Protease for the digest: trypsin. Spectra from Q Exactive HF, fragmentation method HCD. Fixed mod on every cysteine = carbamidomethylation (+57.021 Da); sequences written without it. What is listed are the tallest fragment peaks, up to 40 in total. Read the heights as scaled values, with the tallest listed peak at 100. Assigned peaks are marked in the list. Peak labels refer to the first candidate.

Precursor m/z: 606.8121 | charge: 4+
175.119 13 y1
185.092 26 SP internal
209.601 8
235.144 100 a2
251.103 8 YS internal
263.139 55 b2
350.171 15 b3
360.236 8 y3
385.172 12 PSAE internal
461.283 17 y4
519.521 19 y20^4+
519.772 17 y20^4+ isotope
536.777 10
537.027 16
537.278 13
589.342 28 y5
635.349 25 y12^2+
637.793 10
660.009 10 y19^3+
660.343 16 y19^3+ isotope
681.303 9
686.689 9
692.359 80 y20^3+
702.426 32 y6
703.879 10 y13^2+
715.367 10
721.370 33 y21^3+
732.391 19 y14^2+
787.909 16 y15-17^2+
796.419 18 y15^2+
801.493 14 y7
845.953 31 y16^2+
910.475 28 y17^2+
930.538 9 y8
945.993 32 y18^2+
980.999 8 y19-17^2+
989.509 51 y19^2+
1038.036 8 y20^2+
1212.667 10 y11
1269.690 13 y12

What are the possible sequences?
VYSPSAEVQGHGPGQEVLQTGKR
How sure: firm
Not ruled out: -